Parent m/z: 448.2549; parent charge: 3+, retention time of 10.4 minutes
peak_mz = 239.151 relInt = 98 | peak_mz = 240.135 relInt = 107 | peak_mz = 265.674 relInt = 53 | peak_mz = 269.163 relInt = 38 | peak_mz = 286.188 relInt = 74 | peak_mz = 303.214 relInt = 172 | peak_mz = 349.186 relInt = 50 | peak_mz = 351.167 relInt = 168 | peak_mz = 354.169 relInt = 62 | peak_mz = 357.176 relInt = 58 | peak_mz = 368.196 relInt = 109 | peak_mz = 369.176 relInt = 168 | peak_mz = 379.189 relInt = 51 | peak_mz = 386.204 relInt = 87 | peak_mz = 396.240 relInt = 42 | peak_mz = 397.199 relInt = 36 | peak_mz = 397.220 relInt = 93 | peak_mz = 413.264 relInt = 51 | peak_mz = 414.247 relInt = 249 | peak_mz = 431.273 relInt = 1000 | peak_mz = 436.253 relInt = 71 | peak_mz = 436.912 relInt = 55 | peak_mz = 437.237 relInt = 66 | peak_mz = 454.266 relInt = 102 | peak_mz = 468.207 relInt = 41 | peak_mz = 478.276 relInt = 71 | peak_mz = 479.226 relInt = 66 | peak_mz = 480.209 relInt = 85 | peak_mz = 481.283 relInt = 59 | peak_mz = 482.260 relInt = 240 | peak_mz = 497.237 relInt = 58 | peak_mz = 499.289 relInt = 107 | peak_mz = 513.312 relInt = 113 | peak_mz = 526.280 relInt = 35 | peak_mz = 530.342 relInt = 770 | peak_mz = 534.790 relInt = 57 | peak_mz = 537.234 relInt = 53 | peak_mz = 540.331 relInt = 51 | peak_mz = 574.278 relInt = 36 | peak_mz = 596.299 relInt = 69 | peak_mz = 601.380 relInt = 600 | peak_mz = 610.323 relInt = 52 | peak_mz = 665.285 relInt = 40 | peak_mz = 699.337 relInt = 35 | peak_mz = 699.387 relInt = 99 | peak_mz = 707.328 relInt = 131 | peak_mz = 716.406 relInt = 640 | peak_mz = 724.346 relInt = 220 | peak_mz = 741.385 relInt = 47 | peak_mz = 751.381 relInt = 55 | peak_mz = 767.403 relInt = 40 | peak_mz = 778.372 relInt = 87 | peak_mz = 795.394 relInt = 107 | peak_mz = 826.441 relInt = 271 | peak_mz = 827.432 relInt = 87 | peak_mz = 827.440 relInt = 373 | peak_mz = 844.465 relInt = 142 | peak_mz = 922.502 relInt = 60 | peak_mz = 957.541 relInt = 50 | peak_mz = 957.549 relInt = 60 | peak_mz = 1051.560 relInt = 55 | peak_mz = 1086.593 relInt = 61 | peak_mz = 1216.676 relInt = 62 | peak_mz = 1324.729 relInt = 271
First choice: QKELQDAVQKR (confident)
Molecular formula: C56H99N19O19
Calculated monoisotopic mass: 1341.7365 Da
Error: +4.8 ppm
Protein: Invasion associated locus B family protein (BruAb2_0649, Q577X4)
Precursor neutral mass: 1341.743 Da
Interpreted peaks: 303.214 -> y2 | 431.273 -> y3 | 530.342 -> y4 | 265.674 -> y4++ | 601.380 -> y5 | 716.406 -> y6 | 844.465 -> y7 | 957.549 -> y8 | 1086.593 -> y9 | 386.204 -> b3 | 499.289 -> b4 | 286.188 -> y2-NH3 | 413.264 -> y3-H2O | 414.247 -> y3-NH3 | 513.312 -> y4-NH3 | 827.440 -> y7-NH3 | 534.790 -> y9-H2O++ | 239.151 -> b2-H2O | 240.135 -> b2-NH3 | 368.196 -> b3-H2O | 369.176 -> b3-NH3 | 482.260 -> b4-NH3 | 610.323 -> b5-NH3 | 795.394 -> b7-H2O | 357.176 -> LQD internal

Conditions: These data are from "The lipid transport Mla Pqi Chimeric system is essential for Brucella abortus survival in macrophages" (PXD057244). The biological material was derived from Brucella abortus. The sample: material: cell lysate; extract: Strep-tag affinity pull-down of MpcA (MagStrep XT beads). Digestion: trypsin. Tandem mass spectra were obtained on timsTOF Pro.